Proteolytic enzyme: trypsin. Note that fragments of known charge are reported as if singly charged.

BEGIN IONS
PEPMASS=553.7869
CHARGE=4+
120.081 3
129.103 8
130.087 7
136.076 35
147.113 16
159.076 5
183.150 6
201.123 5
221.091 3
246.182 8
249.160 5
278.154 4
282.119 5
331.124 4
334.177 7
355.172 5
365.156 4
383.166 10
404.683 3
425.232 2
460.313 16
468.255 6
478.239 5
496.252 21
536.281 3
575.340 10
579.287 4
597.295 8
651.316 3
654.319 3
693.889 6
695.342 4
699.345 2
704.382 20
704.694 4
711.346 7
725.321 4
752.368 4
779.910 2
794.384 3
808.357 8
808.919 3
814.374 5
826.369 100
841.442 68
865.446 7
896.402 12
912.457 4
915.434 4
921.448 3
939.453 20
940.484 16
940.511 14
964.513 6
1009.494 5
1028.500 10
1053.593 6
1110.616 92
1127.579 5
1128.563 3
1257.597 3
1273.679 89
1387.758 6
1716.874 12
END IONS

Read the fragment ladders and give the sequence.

Precursor record: m/z 553.7869 | charge 4+ | neutral mass 2211.118 Da.

y series, read from the C-terminus, beginning at water plus a proton (19.018):
y1 147.113: +128.095 = K
y2 246.182: +99.069 = V
y4 460.313: +214.131 = a gap that fits L/I + T (order open)
y5 575.340: +115.027 = tentatively D
y6 704.382: +129.042 = E
y7 841.442: +137.060 = H
y8 940.511: +99.069 = V
y9 1053.593: +113.082 = L/I
y10 1110.616: +57.023 = G
y11 1273.679: +163.063 = Y
y(n) 1716.874: +443.195 = an unread stretch
Step from the last y ion to MH+: 495.25 = an unread stretch

From a start of one proton (1.007), the b ions read from the N-terminal end:
b2 159.076: +158.069 = a gap that fits A + S, or G + T (order open)
b4 383.166: +224.090 = a gap that fits H + S (order open)
b5 496.252: +113.086 = L/I
b6 597.295: +101.043 = T
b7 654.319: +57.024 = G
b8 711.346: +57.027 = G
b9 826.369: +115.023 = D
b10 939.453: +113.084 = L/I

Putting the steps together: [158.069][224.090]LTGGDLYGLVHE[115.027][214.131]VK. This is not a full sequence. Any L could be I.

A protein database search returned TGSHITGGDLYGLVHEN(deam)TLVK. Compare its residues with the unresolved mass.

158.069: TG, 158.069 by calculation
224.090: SH, 224.091 by calculation
115.027: N(deam), 115.027 by calculation
214.131: TL, 214.132 by calculation
The whole peptide comes to 2211.117 Da, against 2211.118 measured.

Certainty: 0.99
Peak annotations:
- y1-18, 129.103
- y1-17, 130.087
- Imm-Y, 136.076
- y1, 147.113
- b2, 159.076
- internal YG, 221.091
- y2, 246.182
- internal GSH, 282.119
- internal TGGD, 331.124
- internal LYG, 334.177
- a4, 355.172
- b4-18, 365.156
- b4, 383.166
- b9-18^2, 404.683
- y11^3, 425.232
- y4, 460.313
- a5, 468.255
- b5-18, 478.239
- b5, 496.252
- y5, 575.340
- b6-18, 579.287
- b6, 597.295
- b7, 654.319
- y12^2, 693.889
- y6, 704.382
- b8, 711.346
- y14^2, 779.910
- b9-18, 808.357
- b9, 826.369
- y7, 841.442
- b10-18, 921.448
- b10, 939.453
- y8, 940.511
- y9, 1053.593
- y10, 1110.616
- y11, 1273.679
- y16, 1716.874